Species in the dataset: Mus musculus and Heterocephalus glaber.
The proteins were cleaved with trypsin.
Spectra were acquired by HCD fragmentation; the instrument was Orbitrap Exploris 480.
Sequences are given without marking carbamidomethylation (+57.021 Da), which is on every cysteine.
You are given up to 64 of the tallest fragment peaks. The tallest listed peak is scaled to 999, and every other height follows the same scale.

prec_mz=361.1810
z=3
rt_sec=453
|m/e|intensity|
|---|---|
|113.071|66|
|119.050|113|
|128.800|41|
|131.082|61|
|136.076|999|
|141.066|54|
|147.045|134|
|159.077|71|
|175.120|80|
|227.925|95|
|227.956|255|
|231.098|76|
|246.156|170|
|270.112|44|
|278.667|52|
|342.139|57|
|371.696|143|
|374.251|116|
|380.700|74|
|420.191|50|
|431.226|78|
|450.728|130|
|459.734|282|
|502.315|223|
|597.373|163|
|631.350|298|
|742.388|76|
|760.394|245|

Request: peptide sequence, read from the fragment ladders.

The precursor ion (m/z 361.1810, charge 3+) has a neutral mass of 1080.521 Da.

Reading from the C-terminal end, the y series starts at water plus a proton (19.018):
y1 175.120: +156.102 = R
y2 246.156: +71.036 = A
y3 374.251: +128.095 = K
y4 502.315: +128.064 = Q
y5 631.350: +129.035 = E
y6 760.394: +129.044 = E
Intact peptide (MH+) less the final y ion: 321.13 = an unread stretch

Reading, N- to C-terminus: <321.13>EEQKAR (unresolved stretches are given as masses).

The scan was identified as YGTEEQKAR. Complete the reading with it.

The gap of 321.13 is YGT, calculated 321.132.
Calculated mass 1080.520 Da; observed 1080.521 Da.

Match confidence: 0.99
Labelled peaks:
- Imm-Y, 136.076
- y(5), 631.350
- y(8)²⁺, 459.734
- y(6), 760.394
- y(4), 502.315
- y(2), 246.156
- y(6)-H2O²⁺, 371.696
- y(8)-H2O²⁺, 450.728
- y(3), 374.251
- y(1), 175.120
- y(7)²⁺, 431.226
- int(TE), 231.098
- y(6)-H2O, 742.388
- y(6)²⁺, 380.700
- int(GT), 159.077
- int(GT-CO), 131.082
- int(GT-H2O), 141.066